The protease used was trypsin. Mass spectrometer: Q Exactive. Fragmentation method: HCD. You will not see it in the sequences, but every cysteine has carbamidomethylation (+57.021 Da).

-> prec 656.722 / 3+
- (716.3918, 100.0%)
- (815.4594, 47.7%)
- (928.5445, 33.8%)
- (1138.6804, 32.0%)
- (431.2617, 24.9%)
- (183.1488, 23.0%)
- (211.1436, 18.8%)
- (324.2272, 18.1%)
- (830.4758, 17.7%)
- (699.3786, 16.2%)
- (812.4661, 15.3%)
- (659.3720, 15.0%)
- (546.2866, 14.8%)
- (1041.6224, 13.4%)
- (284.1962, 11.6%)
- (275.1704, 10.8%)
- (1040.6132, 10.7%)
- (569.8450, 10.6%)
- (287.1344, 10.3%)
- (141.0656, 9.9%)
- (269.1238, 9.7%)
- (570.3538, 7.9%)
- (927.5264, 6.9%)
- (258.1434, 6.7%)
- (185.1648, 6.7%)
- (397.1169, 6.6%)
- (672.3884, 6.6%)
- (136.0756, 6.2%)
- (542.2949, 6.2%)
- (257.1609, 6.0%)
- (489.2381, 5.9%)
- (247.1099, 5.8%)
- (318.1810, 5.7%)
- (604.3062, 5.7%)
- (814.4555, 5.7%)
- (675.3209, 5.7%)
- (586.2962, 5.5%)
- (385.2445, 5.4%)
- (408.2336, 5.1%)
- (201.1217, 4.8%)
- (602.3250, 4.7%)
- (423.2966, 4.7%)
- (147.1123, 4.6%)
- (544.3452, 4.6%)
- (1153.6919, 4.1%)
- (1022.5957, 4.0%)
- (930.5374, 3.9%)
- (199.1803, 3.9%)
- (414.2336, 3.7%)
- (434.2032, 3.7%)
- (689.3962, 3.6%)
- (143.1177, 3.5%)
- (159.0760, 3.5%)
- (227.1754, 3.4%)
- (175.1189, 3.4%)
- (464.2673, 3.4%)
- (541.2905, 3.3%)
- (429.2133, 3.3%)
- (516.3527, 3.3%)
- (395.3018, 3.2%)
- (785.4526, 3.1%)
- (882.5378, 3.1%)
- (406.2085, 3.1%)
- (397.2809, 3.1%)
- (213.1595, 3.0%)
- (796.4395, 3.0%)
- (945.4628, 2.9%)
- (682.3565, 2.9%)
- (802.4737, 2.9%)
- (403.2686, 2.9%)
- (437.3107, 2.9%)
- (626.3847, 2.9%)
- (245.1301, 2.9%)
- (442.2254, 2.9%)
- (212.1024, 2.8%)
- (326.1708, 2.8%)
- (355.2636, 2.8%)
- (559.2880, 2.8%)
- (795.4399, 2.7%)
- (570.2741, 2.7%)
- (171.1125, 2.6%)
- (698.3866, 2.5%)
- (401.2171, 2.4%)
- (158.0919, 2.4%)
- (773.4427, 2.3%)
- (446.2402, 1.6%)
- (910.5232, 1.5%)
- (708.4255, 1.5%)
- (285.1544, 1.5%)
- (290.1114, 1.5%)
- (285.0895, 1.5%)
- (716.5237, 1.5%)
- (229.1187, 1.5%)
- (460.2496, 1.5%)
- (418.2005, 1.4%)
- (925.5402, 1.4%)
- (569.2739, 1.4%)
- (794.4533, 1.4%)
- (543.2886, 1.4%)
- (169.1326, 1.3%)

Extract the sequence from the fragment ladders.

Given a precursor m/z of 656.722 and a charge of 3+, the neutral mass equals 1967.144 Da.

We read the y series from the C-terminus, starting from water plus a proton (19.018):
y1 147.1123: +128.0945 = K
y2 275.1704: +128.0581 = Q
y 431.2617: +156.0913 = maybe R, or G + V; order not shown
y 546.2866: +115.0249 = D
y 659.3720: +113.0854 = L/I
y 716.3918: +57.0198 = G
y 815.4594: +99.0676 = V
y 928.5445: +113.0851 = L/I
y 1041.6224: +113.0779 = L/I
y 1138.6804: +97.0580 = P
Remainder from the last y ion to MH+: 829.47 = an unresolved gap

b ladder from the N-terminus, baseline proton = 1.007:
b2 159.0760: +158.0687 = maybe A + S, or G + T; order not shown
b3 287.1344: +128.0584 = Q
b4 434.2032: +147.0688 = F
b6 604.3062: +170.1030 = maybe A + V, or G + L/I; order not shown
b8 830.4758: +226.1696 = perhaps L/I + L/I
b9 927.5264: +97.0506 = P
b10 1040.6132: +113.0868 = L/I
b11 1153.6919: +113.0787 = L/I

These steps get as far as [158.0687 Da]QF[170.1030 Da][226.1696 Da]PLLVGLD[156.0913 Da]QK, leaving the gaps open. I and L are not distinguished.

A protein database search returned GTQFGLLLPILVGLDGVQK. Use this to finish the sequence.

158.0687: GT, 158.069 by calculation
170.1030: GL, 170.106 by calculation
226.1696: LL, 226.168 by calculation
156.0913: GV, 156.090 by calculation
Calculated mass 1967.146 Da; observed 1967.144 Da.

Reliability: 99%
Assignments:
y_7 716.3918
y_8 815.4594
y_9 928.5445
y_11 1138.6804
y_4 431.2617
LP-CO internal 183.1488
LP internal 211.1436
LLP internal 324.2272
b_8 830.4758
b_7-H2O 699.3786
b_8-H2O 812.4661
y_6 659.3720
y_5 546.2866
y_10 1041.6224
GLL internal 284.1962
y_2 275.1704
b_10 1040.6132
y_11++ 569.8450
b_3 287.1344
b_2-H2O 141.0656
b_3-H2O 269.1238
b_9 927.5264
y_2-NH3 258.1434
LV-CO internal 185.1648
y_2-H2O 257.1609
FGL internal 318.1810
b_6 604.3062
b_6-H2O 586.2962
y_8++ 408.2336
LD-CO internal 201.1217
PILV internal 423.2966
y_1 147.1123
b_11 1153.6919
b_10-H2O 1022.5957
LL-CO internal 199.1803
y_4-NH3 414.2336
b_4 434.2032
GL-CO internal 143.1177
b_2 159.0760
LL internal 227.1754
a_4 406.2085
GLLL internal 397.2809
LV internal 213.1595
LLLP internal 437.3107
y_12++ 626.3847
GL internal 171.1125
y_7-H2O 698.3866
QFGL internal 446.2402
GVQ internal 285.1544
LD internal 229.1187